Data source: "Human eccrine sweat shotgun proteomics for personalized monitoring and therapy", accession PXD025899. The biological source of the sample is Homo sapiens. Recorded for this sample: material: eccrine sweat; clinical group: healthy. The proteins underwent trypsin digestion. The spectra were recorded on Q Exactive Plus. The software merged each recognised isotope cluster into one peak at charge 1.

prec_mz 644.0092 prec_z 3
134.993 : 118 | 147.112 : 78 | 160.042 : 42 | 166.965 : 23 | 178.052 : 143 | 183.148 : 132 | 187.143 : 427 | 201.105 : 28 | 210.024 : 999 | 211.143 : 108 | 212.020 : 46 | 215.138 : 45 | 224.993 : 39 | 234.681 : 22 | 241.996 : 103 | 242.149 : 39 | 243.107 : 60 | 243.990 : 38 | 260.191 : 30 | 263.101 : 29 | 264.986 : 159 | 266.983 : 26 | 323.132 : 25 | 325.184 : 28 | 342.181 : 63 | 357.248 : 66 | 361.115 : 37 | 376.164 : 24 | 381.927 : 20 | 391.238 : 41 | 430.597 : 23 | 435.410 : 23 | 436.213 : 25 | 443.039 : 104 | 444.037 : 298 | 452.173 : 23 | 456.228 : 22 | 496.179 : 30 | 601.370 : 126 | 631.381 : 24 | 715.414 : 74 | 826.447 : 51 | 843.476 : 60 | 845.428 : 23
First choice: TISAQNMDILQNPLMIK
Estimated probability: 0.90
PTMs: none; Chemical formula: C83H144N22O26S2; Protein: Alpha-N-acetylgalactosaminidase (NAGA, P17050); Taxon: Homo sapiens; Order taken from the database: T1-I2, S3-L10, P13-L14, M15-I16
Fragment ions: 147.112 -> y1; 391.238 -> y3; 601.370 -> y5; 715.414 -> y6; 843.476 -> y7; 215.138 -> b2; 826.447 -> y7-NH3; 187.143 -> a2; 325.184 -> int. NPL; 342.181 -> int. PLM; 361.115 -> int. NMD; 456.228 -> int. NPLM